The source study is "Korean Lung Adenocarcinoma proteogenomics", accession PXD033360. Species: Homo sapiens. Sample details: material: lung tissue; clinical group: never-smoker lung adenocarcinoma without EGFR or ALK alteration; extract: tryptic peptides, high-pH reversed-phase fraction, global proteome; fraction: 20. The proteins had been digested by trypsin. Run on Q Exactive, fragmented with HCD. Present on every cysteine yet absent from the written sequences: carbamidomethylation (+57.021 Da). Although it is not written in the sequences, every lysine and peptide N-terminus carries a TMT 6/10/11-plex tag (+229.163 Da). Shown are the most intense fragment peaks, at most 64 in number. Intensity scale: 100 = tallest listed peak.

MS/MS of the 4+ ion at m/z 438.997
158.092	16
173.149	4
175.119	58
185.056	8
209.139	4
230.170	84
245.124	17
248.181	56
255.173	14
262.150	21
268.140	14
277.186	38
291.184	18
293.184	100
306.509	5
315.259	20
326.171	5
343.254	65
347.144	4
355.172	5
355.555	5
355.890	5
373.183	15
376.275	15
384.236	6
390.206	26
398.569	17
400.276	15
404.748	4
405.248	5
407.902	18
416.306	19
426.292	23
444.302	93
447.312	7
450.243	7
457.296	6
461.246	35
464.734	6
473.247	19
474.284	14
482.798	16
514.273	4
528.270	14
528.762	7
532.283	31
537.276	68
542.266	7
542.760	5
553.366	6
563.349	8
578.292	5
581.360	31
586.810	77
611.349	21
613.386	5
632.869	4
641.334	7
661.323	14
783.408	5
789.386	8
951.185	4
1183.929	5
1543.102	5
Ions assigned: b2 (444.30); whole tag (230.17); y10^2 (586.81); y9^2 (537.28); b1 (343.25); y1 (175.12); y4 (461.25); b3 (581.36); y5 (532.28); y3 (390.21); b2-18 (426.29); y2 (262.15); b8^2 (611.35); a1 (315.26); a2 (416.31); y8^2 (473.25); b3^2 (291.18); b8^3 (407.90); y2-17 (245.12); b6^2 (482.80); y1-17 (158.09); y3-17 (373.18); y6 (661.32); b6-17^2 (474.28); y9-18^2 (528.27); y7 (789.39); b3-18 (563.35); y9-17^2 (528.76); int. QRQE (542.27); int. VQR (384.24); a3 (553.37); y8-17^2 (464.73); y10-17^2 (578.29); b5^2 (404.75); y5-18 (514.27)
Sequence: LTHVQRQEAAQSR
Reliability: 99%
Lower-ranked matches: n/a
Chemical formula: C70[13C]4H126N25[15N]O23
Calculated monoisotopic mass: 1751.9594 Da
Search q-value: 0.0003
Measured neutral mass: 1751.959 Da
Order not shown by the fragments: none